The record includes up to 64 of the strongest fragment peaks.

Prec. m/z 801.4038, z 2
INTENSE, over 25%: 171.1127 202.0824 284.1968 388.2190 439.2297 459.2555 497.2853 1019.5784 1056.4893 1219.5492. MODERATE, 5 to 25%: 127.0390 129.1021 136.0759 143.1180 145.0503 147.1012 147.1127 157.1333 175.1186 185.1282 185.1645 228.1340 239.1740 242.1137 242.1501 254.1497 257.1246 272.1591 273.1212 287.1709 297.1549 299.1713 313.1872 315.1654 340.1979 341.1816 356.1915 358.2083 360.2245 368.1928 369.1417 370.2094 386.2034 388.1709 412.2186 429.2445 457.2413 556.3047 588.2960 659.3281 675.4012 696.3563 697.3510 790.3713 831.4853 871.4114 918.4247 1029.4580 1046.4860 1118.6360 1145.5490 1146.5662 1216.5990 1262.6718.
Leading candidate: SGGLAAVQQMAEAPGSK - 0.99
Modified residues: none
Elemental formula: C66H112N20O24S
Precursor error: +3.2 ppm
Explained intensity: 58%
Cleavages seen: 12 of 16
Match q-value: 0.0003
Protein match: Sperm-associated antigen 6 (CHLRE_09g394251v5, A0A2K3DEG1)
Taxon: Chlamydomonas reinhardtii
Measured neutral mass: 1600.793 Da
Peptide ends: one end was not made by the enzyme
Fragment matches: 129.1021 is y1-18, 143.1180 is internal GL-28, 147.1127 is y1, 157.1333 is internal LA-28, 171.1127 is internal GL, 185.1282 is internal LA, 202.0824 is b3, 228.1340 is internal VQ, 242.1137 is internal PGS, 242.1501 is internal GLA, 257.1246 is internal QQ, 287.1709 is a4, 297.1549 is b4-18, 299.1713 is internal AVQ, 313.1872 is internal GLAA, 315.1654 is b4, 356.1915 is internal VQQ, 358.2083 is a5, 368.1928 is b5-18, 370.2094 is y4-18, 386.2034 is b5, 388.2190 is y4, 429.2445 is a6, 439.2297 is b6-18, 457.2413 is b6, 459.2555 is y5, 556.3047 is b7, 588.2960 is y6, 659.3281 is y7, 790.3713 is y8, 918.4247 is y9, 1029.4580 is y10-17, 1046.4860 is y10, 1145.5490 is y11, 1216.5990 is y12

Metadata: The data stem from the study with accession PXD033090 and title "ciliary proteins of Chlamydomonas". Sample organism: Chlamydomonas reinhardtii. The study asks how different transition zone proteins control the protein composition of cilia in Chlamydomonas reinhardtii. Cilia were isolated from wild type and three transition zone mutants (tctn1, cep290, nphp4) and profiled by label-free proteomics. Cilia isolated by pH shock deciliation and sucrose gradient; RIPA lysis, acetone precipitation, reduction/alkylation, trypsin digestion in SDC; nano-LC C18 (EASY-nLC1200) on Q Exactive HF-X, DDA top 20 HCD; label-free quantification. Experimental condition: strain: 21gr (CC-1690, mt+); genotype: wild type; material: cilia. Proteins were proteolysed with trypsin. The peptide ions were fragmented by HCD.